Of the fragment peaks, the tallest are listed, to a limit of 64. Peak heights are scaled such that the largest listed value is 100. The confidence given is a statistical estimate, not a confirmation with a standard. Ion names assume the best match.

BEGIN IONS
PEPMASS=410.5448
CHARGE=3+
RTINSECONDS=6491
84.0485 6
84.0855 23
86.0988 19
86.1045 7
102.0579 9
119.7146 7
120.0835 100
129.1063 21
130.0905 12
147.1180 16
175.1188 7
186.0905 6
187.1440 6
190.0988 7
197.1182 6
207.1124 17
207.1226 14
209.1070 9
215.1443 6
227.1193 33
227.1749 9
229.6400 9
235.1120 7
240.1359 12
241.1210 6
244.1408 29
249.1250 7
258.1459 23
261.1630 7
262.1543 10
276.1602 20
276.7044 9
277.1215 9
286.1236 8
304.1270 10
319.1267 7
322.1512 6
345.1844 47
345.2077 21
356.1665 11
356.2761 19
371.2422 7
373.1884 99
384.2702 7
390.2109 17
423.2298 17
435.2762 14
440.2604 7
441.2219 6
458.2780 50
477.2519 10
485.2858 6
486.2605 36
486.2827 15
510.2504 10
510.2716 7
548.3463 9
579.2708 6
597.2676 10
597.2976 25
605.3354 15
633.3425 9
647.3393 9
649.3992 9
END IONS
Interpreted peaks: y2 +EK at 276.1602, y3 +F at 423.2298, y4 +S at 510.2504, y5 +S at 597.2976, b2 +SR at 244.1408, b3 +E at 373.1884, b4 +I at 486.2605, b5 +F at 633.3425, y1-NH3 at 130.0905, y2-H2O at 258.1459, y5-H2O at 579.2708, b2-NH3 at 227.1193, b3-NH3 at 356.1665, a3 at 345.1844, a4 at 458.2780, internal-FS at 235.1120, internal-FE-CO at 249.1250, internal-IF at 261.1630, internal-FE at 277.1215, immonium L/I at 86.0988, immonium E at 102.0579, immonium F at 120.0835
Suggested sequence: SREIFSSFEK - secure
Chemical formula: C55H84N14O18
Calculated mass: 1228.6088 Da
Bond coverage: 7 of 9
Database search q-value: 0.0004
Observed mass: 1228.613 Da
Stretches of unproven order: S1-R2, E9-K10

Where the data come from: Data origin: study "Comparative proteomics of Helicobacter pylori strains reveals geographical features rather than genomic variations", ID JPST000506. Conditions of this sample: organism: Helicobacter pylori. The digestion used trypsin.